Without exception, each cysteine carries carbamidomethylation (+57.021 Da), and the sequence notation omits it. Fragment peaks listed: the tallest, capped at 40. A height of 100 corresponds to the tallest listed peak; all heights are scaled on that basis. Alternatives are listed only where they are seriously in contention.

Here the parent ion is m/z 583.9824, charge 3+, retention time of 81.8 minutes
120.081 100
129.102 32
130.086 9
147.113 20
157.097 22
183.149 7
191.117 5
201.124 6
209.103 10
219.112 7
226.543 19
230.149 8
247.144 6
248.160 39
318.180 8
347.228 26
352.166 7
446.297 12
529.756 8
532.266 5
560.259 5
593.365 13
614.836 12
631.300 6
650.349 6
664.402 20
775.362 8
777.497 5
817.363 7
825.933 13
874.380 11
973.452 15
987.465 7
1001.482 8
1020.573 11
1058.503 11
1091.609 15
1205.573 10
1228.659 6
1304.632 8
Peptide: VGFFAHADQIAFVVTK
Estimated probability: 99%
Molecular formula: C84H124N20O21
Calculated monoisotopic mass: 1748.9250 Da
Mass error: +0.2 ppm
Bonds covered: 13 of 15
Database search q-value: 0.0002
Protein: M42 family peptidase (CBS1_04255, A0ABX5QRF8)
Residues: 64-79
Precursor neutral mass: 1748.925 Da
Order not fixed by the main ion series: D8-Q9
Explained peaks: 120.081 = immonium F | 248.160 = y2 | 129.102 = a2 | 347.228 = y3 | 157.097 = b2 | 664.402 = y6 | 147.113 = y1 | 973.452 = b9 | 1091.609 = y10 | 825.933 = y15^2 | 593.365 = y5 | 614.836 = y11^2 | 446.297 = y4 | 1020.573 = y9 | 209.103 = AH internal | 130.086 = y1-17 | 318.180 = AFV internal | 1304.632 = b12 | 230.149 = y2-18 | 352.166 = GFF internal | 219.112 = FA internal | 247.144 = FV internal | 201.124 = VT internal | 1228.659 = y11 | 650.349 = y12^2 | 191.117 = FA-28 internal

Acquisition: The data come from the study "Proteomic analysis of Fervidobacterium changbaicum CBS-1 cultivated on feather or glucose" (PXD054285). Organism of origin: Fervidobacterium changbaicum. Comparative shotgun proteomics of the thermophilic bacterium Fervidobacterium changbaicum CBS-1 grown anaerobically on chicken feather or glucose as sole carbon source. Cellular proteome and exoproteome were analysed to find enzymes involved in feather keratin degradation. Sample conditions: strain: CBS-1; genome: CP026721. The proteins underwent trypsin digestion. Spectra were acquired on Orbitrap Exploris 480.